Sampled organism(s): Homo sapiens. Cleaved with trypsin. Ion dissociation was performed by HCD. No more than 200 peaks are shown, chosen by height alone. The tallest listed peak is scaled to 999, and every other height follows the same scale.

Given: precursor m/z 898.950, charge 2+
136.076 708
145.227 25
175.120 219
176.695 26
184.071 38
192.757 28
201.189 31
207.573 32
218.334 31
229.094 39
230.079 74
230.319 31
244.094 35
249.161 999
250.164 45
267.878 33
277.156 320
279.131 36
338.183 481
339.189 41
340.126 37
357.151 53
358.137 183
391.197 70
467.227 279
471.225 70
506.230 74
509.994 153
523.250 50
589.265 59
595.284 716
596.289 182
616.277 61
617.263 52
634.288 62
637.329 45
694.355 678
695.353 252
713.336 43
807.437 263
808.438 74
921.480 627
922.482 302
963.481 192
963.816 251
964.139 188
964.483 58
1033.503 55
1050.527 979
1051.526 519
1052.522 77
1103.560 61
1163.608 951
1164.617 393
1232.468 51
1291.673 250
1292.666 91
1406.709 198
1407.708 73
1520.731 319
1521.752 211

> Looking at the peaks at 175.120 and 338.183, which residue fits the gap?
Spacing 163.063 -> tyrosine (Y), residue mass 163.063.

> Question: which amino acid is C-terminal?
R, arginine.

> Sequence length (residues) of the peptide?
Residue count: 14.

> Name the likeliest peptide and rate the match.
YINN[+0.9840]QLENLVQEYR [confident]

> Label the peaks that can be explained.
136.076 → immonium Y
175.120 → y1
230.079 → internal NN[+0.9840]
244.094 → internal N[+0.9840]Q
249.161 → a2
250.164 → a2 iso1
277.156 → b2
338.183 → y2
339.189 → y2 iso1
358.137 → internal NN[+0.9840]Q
391.197 → b3
467.227 → y3
471.225 → internal INN[+0.9840]Q
506.230 → b4
595.284 → y4
596.289 → y4 iso1
616.277 → b5-H2O
617.263 → b5-NH3
634.288 → b5
637.329 → y10-H2O^2
694.355 → y5
695.353 → y5 iso1
807.437 → y6
808.438 → y6 iso1
921.480 → y7
922.482 → y7 iso1
1033.503 → y8-NH3
1050.527 → y8
1051.526 → y8 iso1
1052.522 → y8 iso2
1103.560 → b9
1163.608 → y9
1164.617 → y9 iso1
1291.673 → y10
1292.666 → y10 iso1
1406.709 → y11
1407.708 → y11 iso1
1520.731 → y12

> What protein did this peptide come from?
Intraflagellar transport protein 57 homolog (IFT57, Q9NWB7), residues 306 to 319.

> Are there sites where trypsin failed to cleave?
No missed sites.